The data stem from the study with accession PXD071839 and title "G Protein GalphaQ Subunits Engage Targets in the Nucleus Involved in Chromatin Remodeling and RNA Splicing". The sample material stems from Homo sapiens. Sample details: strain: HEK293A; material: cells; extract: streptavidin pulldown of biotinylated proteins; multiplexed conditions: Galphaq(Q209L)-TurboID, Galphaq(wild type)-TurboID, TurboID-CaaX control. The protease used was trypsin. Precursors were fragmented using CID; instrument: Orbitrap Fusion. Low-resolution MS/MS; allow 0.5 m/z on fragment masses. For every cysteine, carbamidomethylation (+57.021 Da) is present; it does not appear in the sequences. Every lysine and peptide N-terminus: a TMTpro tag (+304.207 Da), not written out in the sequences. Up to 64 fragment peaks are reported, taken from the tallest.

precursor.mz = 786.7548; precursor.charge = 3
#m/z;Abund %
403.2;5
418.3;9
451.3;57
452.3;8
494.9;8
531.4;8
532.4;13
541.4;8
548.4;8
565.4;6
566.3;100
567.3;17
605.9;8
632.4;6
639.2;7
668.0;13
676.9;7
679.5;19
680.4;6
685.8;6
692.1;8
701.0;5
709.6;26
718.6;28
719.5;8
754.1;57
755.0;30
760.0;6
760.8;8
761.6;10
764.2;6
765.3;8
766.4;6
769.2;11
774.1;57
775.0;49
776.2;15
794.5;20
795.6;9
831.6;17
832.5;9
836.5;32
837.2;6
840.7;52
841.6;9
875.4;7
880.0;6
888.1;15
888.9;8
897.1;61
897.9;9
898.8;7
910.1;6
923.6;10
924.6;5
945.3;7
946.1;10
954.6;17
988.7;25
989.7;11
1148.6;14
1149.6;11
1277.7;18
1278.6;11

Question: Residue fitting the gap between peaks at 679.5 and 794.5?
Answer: Measured gap 115.0 versus residue mass 115.0: a match to aspartate (D).

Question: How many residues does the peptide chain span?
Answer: The peptide is 15 residues long.

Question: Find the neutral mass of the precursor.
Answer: 2357.243 Da, found by subtracting 1.00728 from the m/z and multiplying the difference by 3.

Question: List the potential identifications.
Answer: {"ILTENLCEGTEDLDK": "confident, 99%"}

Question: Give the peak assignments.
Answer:
- 418.3: b_1
- 451.3: y_1
- 452.3: y_1 isotope
- 531.4: b_2
- 532.4: y_7-H2O^2
- 541.4: y_7^2
- 548.4: y_2-H2O
- 566.3: y_2
- 567.3: y_2 isotope
- 605.9: y_8^2
- 632.4: b_3
- 668.0: b_9^2
- 676.9: y_9-H2O^2
- 679.5: y_3
- 680.4: y_3 isotope
- 685.8: y_9^2
- 709.6: b_10-H2O^2
- 718.6: b_10^2
- 761.6: b_4
- 774.1: b_11-H2O^2
- 794.5: y_4
- 795.6: y_4 isotope
- 831.6: b_12-H2O^2
- 840.7: b_12^2
- 875.4: b_5
- 888.1: b_13-H2O^2
- 897.1: b_13^2
- 923.6: y_5
- 924.6: y_5 isotope
- 954.6: b_14^2
- 988.7: b_6
- 989.7: b_6 isotope
- 1148.6: b_7
- 1149.6: b_7 isotope
- 1277.7: b_8
- 1278.6: b_8 isotope

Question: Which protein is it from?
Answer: Intermembrane lipid transfer protein VPS13C (VPS13C, Q709C8), residues 1366 to 1380.

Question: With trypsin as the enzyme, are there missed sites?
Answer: It has none.